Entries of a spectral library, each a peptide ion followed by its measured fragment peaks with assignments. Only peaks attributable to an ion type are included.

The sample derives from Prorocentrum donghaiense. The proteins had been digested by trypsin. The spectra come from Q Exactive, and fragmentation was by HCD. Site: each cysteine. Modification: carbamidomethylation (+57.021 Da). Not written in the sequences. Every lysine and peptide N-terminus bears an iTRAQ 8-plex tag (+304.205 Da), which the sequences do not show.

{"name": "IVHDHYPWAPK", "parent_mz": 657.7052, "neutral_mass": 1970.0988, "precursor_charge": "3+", "masses": [110.072, 136.076, 159.092, 225.097, 253.094, 256.144, 273.134, 274.687, 284.139, 301.129, 305.210, 327.712, 355.175, 385.227, 390.299, 418.294, 451.316, 453.757, 517.359, 535.286, 548.368, 619.404, 654.420, 769.448, 805.478, 878.507, 902.537, 906.505, 1041.574, 1069.558], "heights": [100, 22, 4, 10, 16, 20, 12, 9, 18, 7, 21, 4, 9, 13, 7, 39, 21, 37, 22, 10, 86, 15, 13, 42, 4, 5, 17, 14, 4, 4], "assignment": ["imm. H", "imm. Y", "imm. W", "internal HD-CO", "internal HD", "internal PW-CO", "internal HY-CO", "y2^2", "internal PW", "internal HY", "whole tag", "b3^2", "internal PWA", "b4^2", "a1", "b1", "y1", "b5^2", "b2", "b6^2", "y2", "y3", "b3", "b4", "y4", "a5", "y5", "b5", "a6", "b6"]}
How sure: near certain

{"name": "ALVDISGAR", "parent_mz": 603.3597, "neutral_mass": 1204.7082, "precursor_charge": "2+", "masses": [112.087, 158.092, 175.119, 286.153, 376.246, 390.209, 489.331, 503.293, 618.323, 703.428, 717.387, 830.466], "heights": [10, 35, 96, 11, 81, 9, 25, 100, 11, 35, 14, 36], "assignment": ["imm. R-NH3", "y1-NH3", "y1", "y3-NH3", "b1", "y4", "b2", "y5", "y6", "b4", "y7", "y8"]}
How sure: near certain

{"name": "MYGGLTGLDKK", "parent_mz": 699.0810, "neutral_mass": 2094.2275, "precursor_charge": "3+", "masses": [104.053, 136.075, 305.209, 408.255, 436.250, 442.312, 451.313, 571.320, 599.312, 656.333, 713.353, 748.959, 826.440, 830.494, 883.616, 927.492, 984.504, 1212.617], "heights": [20, 38, 73, 9, 100, 29, 77, 16, 32, 8, 39, 22, 23, 13, 7, 13, 18, 17], "assignment": ["imm. M", "imm. Y", "whole tag", "a1", "b1", "y2^2", "y1", "a2", "b2", "b3", "b4", "y9^2", "b5", "y10^2", "y2", "b6", "b7", "b9"]}
How sure: near certain

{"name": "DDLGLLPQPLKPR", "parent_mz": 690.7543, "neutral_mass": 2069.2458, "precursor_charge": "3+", "masses": [101.071, 112.087, 175.119, 198.123, 226.118, 272.170, 305.209, 420.237, 457.806, 507.272, 513.323, 535.263, 570.362, 648.351, 705.368, 790.452, 818.452, 914.605, 931.538, 1042.670, 1139.718], "heights": [16, 8, 22, 17, 42, 21, 30, 48, 29, 11, 8, 60, 36, 17, 100, 28, 79, 82, 31, 11, 82], "assignment": ["imm. Q", "imm. R-NH3", "y1", "internal PQ-CO", "internal PQ", "y2", "whole tag", "b1", "y5^2", "a2", "y6-NH3^2", "b2", "y7^2", "b3", "b4", "a5", "b5", "y5", "b6", "y6", "y7"]}
How sure: near certain

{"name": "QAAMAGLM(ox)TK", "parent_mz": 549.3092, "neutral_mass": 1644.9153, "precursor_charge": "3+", "masses": [101.071, 104.053, 305.209, 433.268, 451.315, 504.305, 547.347, 552.363, 575.342, 635.401, 699.402, 706.384, 777.417, 834.440], "heights": [9, 26, 36, 37, 100, 39, 11, 44, 65, 12, 11, 30, 13, 45], "assignment": ["imm. Q", "imm. M", "whole tag", "b1", "y1", "b2", "a3", "y2", "b3", "y3-CH4SO", "y3", "b4", "b5", "b6"]}
How sure: near certain